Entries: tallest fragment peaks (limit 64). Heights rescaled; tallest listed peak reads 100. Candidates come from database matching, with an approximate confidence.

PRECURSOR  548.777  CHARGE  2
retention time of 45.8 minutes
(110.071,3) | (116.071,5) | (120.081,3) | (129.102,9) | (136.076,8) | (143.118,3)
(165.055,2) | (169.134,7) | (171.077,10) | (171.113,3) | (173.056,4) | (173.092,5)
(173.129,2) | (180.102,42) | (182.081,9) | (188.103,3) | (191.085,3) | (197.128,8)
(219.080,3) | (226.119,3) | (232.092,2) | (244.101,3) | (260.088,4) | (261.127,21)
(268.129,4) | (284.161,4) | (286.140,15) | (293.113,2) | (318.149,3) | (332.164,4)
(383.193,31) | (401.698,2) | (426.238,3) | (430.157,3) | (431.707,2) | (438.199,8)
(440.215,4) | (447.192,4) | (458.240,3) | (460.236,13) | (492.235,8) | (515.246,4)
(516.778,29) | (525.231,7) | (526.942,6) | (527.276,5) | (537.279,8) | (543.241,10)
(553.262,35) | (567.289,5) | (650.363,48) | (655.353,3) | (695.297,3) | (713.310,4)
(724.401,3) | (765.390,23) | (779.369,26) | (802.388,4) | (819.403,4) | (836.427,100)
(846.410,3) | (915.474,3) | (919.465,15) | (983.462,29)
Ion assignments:
ion	m/z
imm(Y)	136.08
y1	182.08
internal M[+15.9949]A-CO	191.09
b2-CH4SO	197.13
internal M[+15.9949]A	219.08
b2	261.13
y2-NH3	293.11
b3	332.16
b4-CH4SO	383.19
b4	447.19
b8^2	458.24
y8-CH4SO^2	460.24
y8^2	492.24
prec-CH4SO^2	516.78
y4	537.28
y5	650.36
y6	765.39
y7-NH3	819.40
y7	836.43
b8	915.47
y8-CH4SO	919.47
y8	983.46
Rank 1: IM[+15.9949]ADIRAQY, probability 99%
Modified residues: oxidation on M2 | Elemental formula: C47H77N13O15S | Calculated mass: 1095.5383 Da | Bonds covered: 6 of 8 | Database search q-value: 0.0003 | Measured neutral mass: 1095.539 Da | Residues whose order the peaks leave open: R6-Q8

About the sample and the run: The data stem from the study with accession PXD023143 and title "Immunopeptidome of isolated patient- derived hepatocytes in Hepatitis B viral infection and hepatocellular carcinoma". organism=Homo sapiens. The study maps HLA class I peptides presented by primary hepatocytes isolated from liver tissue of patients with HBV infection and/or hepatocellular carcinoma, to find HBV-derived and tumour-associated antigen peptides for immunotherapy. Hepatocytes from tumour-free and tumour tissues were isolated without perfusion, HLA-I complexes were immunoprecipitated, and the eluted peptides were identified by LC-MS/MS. Conditions of this sample: extract: HLA-I bound peptides (immunoprecipitation). Protease treatment was omitted before the peptides were measured. MS instrument: Orbitrap Fusion Lumos | fragmentation: HCD.